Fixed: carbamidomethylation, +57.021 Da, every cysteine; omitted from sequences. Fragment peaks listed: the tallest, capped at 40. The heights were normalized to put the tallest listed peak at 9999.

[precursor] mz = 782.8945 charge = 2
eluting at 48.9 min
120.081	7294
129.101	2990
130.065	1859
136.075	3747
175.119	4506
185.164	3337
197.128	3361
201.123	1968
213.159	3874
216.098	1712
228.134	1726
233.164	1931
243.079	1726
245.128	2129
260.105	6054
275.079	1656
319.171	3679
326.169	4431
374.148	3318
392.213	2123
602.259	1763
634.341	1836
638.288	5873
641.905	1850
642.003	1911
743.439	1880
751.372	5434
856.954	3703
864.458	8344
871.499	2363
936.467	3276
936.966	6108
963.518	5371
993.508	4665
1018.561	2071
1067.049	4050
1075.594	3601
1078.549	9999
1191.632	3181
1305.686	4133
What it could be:
- VCNLDVILGFDGSR (confidence 0.99)
Modified residues: only the fixed ones | Mass error: +1.9 ppm | Share of listed intensity explained: 55% | Source protein: Collagen alpha-3(VI) chain (COL6A3, A0A8I3Q026) | Species: Canis lupus | Measured neutral mass: 1563.774 Da
Fragment ions: 175.119 is y1; 319.171 is y3; 638.288 is y6; 751.372 is y7; 864.458 is y8; 963.518 is y9; 1078.549 is y10; 1191.632 is y11; 1305.686 is y12; 260.105 is b2; 374.148 is b3; 602.259 is b5; 185.164 is int VI-CO; 213.159 is int VI; 228.134 is int NL; 275.079 is int CN; 120.081 is imm(F)

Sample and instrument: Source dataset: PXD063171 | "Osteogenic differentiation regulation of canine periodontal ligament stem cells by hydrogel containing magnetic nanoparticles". The sample was prepared from Canis lupus lupus. Experimental condition: material: periodontal ligament stem cells. Digestion of the proteins employed trypsin. The instrument used was Q Exactive.